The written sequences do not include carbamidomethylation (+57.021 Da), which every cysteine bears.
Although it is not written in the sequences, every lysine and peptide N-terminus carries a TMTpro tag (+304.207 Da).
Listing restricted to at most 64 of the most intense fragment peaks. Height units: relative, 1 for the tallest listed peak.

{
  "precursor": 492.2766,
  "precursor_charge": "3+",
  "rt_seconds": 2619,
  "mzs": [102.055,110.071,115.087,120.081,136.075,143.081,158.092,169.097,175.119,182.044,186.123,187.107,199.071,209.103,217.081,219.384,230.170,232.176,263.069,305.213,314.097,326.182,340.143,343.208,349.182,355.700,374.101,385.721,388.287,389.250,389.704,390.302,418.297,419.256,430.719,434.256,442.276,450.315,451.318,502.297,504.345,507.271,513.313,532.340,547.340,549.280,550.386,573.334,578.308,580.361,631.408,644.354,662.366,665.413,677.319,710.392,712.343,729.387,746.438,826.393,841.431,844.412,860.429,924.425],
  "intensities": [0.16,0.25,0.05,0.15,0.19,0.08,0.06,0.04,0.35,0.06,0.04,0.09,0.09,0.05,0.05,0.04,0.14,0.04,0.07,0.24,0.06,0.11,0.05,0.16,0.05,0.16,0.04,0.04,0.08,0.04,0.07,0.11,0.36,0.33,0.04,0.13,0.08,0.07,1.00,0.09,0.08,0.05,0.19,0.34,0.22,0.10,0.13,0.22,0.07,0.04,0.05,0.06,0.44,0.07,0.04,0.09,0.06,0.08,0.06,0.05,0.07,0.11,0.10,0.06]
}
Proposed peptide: NLVDSEAVPAR 99%
Modified residues: only the fixed ones
Elemental formula: C57[13C]7H108N16[15N]2O21
Theoretical neutral mass: 1473.8112 Da
Error: -2.2 ppm
Share of listed intensity explained: 30%
Backbone bonds with an ion: 8 of 10
Order not shown by the fragments: S5-E6, P9-A10
Fragment assignments: y1 = 175.12 | b2 = 532.34 | b1 = 419.26 | cleaved tag = 305.21 | y5 = 513.31 | immonium E = 102.06 | y3 = 343.21 | y3-NH3 = 326.18 | y8 = 844.41 | a2 = 504.35 | y7 = 729.39 | y4 = 442.28 | y1-NH3 = 158.09 | b4 = 746.44 | b3 = 631.41

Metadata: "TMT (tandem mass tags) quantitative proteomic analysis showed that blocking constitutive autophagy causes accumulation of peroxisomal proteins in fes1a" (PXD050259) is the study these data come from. The sample originates from Arabidopsis thaliana. Experimental condition: material: seedlings; medium: MS solid medium. Protein cleavage by trypsin. The spectra come from Q Exactive HF, and fragmentation was by HCD.